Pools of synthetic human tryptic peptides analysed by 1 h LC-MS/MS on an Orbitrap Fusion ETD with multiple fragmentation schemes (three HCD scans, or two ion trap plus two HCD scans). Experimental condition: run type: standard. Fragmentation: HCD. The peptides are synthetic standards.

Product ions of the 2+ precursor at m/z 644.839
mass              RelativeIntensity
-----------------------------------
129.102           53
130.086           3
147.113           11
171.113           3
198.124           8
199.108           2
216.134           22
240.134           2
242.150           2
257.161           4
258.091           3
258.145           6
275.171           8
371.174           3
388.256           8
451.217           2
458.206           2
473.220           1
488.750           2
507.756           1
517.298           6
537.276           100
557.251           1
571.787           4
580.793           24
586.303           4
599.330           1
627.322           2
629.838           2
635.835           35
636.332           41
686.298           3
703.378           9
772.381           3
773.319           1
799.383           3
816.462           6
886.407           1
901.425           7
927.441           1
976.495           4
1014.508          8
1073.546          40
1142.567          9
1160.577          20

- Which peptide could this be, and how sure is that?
  KSPC(+57.02)LWEIQK
How sure: 99%
Alternatives: none in contention

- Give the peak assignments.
  m/z 129.10: y1-H2O
m/z 130.09: y1-NH3
m/z 147.11: y1
m/z 198.12: b2-H2O
m/z 199.11: b2-NH3
m/z 216.13: b2
m/z 242.15: internal IQ
m/z 257.16: y2-H2O
m/z 258.09: internal PC(+57.02)
m/z 258.15: y2-NH3
m/z 275.17: y2
m/z 371.17: internal PC(+57.02)L
m/z 388.26: y3
m/z 451.22: b7 2+
m/z 458.21: internal SPC(+57.02)L
m/z 473.22: b4
m/z 488.75: y7 2+
m/z 507.76: b8 2+
m/z 517.30: y4
m/z 537.28: y8 2+
m/z 557.25: internal PC(+57.02)LW
m/z 571.79: b9 2+
m/z 580.79: y9 2+
m/z 586.30: b5
m/z 635.84: p-H2O 2+
m/z 636.33: p-NH3 2+
m/z 686.30: internal PC(+57.02)LWE
m/z 703.38: y5
m/z 772.38: b6
m/z 799.38: internal PC(+57.02)LWEI
m/z 816.46: y6
m/z 901.43: b7
m/z 976.50: y7
m/z 1014.51: b8
m/z 1073.55: y8
m/z 1142.57: b9
m/z 1160.58: y9

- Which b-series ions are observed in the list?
  b2, b4, b5, b6, b7, b8 and b9.

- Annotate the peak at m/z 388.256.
  The peak at m/z 388.256 is the ion y3, which here means the last 3 residues (IQK), charge 1+.

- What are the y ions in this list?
  y1, y2, y3, y4, y5, y6, y7, y8 and y9.